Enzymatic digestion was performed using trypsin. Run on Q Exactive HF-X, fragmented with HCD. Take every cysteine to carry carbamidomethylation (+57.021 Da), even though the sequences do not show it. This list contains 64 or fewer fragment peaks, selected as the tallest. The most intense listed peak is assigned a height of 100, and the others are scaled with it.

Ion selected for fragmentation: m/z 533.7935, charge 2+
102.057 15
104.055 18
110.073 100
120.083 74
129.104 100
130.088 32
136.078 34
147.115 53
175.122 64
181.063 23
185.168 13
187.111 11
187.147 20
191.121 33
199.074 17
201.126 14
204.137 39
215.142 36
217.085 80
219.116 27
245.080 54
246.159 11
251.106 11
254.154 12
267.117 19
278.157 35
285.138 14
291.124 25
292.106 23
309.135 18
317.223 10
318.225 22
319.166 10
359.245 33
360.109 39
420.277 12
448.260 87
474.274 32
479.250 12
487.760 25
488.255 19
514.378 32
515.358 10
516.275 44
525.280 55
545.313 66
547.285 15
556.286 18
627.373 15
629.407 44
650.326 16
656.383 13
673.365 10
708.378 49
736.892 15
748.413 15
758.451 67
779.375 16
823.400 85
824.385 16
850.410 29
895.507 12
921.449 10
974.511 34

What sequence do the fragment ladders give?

Given a precursor m/z of 533.7935 and a charge of 2+, the neutral mass equals 1065.572 Da.

The y ladder begins at 19.018 (water plus a proton) and is read from the C-terminus:
y1 175.122: +156.104 = R
y ion 514.378: +339.256 = an unresolved gap
y ion 629.407: +115.029 = D
y ion 758.451: +129.044 = E
y ion 895.507: +137.056 = H
Intact peptide (MH+) less the final y ion: 171.07 = a gap that could be G + N

b ladder (N-terminus first), start = proton (1.007):
b ion 309.135: +308.128 = an unresolved gap
b ion 779.375: +470.240 = an unresolved gap
End of the b ladder to MH+ - H2O: 269.19 = a gap that could be L/I + R

Given the precursor mass, the b ion at 779.375 and the y ion at 514.378 break bonds that are 226.17 apart: a gap consistent with L/I + L/I
Given the precursor mass, the b ion at 779.375 and the y ion at 175.122 break bonds that are 113.09 apart: L/I

That gives [171.07 Da]HED[226.17 Da]LR; these steps do not settle the rest. Read L as L or I.

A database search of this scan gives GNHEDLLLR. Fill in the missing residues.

GN accounts for the 171.07 gap (calc. 171.064).
LL accounts for the 226.17 gap (calc. 226.168).
Peptide mass: 1065.557 Da (calculated).

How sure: 0.99
Marked peaks:
175.122: y1
514.378: y4
629.407: y5
758.451: y6
895.507: y7
448.260: y7 2+
309.135: b3
779.375: b7
291.124: b3-H2O
292.106: b3-NH3
525.280: precursor-NH3 2+
102.057: imm E
110.073: imm H